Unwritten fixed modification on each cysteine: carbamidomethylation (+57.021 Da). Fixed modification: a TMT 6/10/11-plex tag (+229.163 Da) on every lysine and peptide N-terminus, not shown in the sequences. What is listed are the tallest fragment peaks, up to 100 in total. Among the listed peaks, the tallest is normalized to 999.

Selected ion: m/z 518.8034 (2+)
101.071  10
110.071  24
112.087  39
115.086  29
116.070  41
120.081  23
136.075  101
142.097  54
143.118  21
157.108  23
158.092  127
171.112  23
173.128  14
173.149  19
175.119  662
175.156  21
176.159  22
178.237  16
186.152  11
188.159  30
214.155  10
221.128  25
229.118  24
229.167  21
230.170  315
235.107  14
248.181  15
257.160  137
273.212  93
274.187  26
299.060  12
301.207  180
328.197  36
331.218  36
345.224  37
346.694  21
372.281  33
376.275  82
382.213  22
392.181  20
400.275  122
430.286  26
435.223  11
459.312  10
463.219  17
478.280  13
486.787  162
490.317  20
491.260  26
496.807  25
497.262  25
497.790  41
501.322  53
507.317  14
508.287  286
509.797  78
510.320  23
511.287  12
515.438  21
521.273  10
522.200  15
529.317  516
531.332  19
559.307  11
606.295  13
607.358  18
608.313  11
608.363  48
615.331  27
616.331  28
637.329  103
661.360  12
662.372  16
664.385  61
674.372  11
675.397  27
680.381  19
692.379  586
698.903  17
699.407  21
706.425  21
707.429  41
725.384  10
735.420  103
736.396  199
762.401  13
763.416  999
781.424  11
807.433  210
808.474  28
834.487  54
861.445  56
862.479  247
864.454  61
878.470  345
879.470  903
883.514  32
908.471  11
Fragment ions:
m/z 763.42: b5
m/z 175.12: y1
m/z 692.38: b4
m/z 529.32: b3
m/z 230.17: whole tag
m/z 508.29: y4
m/z 862.48: b6
m/z 736.40: y6
m/z 301.21: b1
m/z 257.16: y2-NH3
m/z 158.09: y1-NH3
m/z 400.28: b2
m/z 735.42: a5
m/z 637.33: y5
m/z 136.08: imm(Y)
m/z 273.21: a1
m/z 509.80: p-H2O 2+
m/z 664.39: a4
m/z 834.49: a6
m/z 501.32: a3
m/z 112.09: imm(R-NH3)
m/z 345.22: y3
m/z 328.20: y3-NH3
m/z 372.28: a2
m/z 274.19: y2
m/z 491.26: y4-NH3
m/z 229.12: int(VE)
m/z 157.11: y1-H2O
m/z 171.11: int(AV)
m/z 143.12: int(AV-CO)
m/z 392.18: int(VEY)
m/z 463.22: int(VEYA)
m/z 235.11: int(YA)
m/z 674.37: b4-H2O
Sequence: AVEYAVR
Confidence: 0.99
Modified residues: only the fixed ones | Elemental formula: C44[13C]4H78N11[15N]O13 | Precursor error: +0.6 ppm | Matched intensity: 64% | Backbone bonds with an ion: 6 of 6 | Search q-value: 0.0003 | Protein match: alanine transaminase (GPT2, A0ABI7W8L2) | Species: Felis catus | Stretches of unproven order: none

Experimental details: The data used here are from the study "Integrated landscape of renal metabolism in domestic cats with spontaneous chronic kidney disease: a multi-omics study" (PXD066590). The sample analysed here came from Felis catus. Recorded for this sample: material: kidney cortex. Enzyme used for proteolysis: trypsin. Instrument used: Orbitrap Fusion Lumos.